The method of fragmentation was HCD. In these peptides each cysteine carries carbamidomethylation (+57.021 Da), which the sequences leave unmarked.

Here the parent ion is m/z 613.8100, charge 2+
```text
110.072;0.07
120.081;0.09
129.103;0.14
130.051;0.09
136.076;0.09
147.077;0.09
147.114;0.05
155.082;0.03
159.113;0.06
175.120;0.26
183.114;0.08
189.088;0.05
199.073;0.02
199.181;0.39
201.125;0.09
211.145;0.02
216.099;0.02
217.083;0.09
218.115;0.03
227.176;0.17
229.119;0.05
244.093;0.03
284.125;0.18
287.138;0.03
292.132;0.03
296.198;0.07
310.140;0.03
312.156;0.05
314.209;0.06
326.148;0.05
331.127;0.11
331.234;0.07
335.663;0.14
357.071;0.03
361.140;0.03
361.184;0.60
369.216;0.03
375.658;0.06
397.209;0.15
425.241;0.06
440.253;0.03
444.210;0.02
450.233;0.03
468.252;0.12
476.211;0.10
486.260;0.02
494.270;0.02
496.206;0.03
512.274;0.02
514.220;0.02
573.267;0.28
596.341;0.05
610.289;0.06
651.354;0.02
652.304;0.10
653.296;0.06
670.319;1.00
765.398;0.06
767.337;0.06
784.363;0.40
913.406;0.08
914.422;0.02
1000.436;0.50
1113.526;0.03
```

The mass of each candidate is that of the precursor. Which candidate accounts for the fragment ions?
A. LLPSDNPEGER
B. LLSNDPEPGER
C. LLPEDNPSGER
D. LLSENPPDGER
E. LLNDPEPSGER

Answer: D (LLSENPPDGER).

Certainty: 90%
What each peak is: [(175.120, "y1"), (183.114, "internal LS-H2O"), (189.088, "internal SE-CO"), (199.073, "internal SE-H2O"), (199.181, "a2"), (201.125, "internal LS"), (216.099, "internal EN-CO"), (217.083, "internal SE"), (227.176, "b2"), (244.093, "internal EN"), (287.138, "y5++"), (296.198, "b3-H2O"), (310.140, "internal PPD"), (314.209, "b3"), (331.127, "internal SEN"), (335.663, "y6++"), (361.184, "y3"), (425.241, "b4-H2O"), (444.210, "internal LSEN"), (476.211, "y4"), (496.206, "internal PPDGE"), (573.267, "y5"), (652.304, "y6-H2O"), (653.296, "y6-NH3"), (670.319, "y6"), (767.337, "y7-NH3"), (784.363, "y7"), (913.406, "y8"), (1000.436, "y9"), (1113.526, "y10")]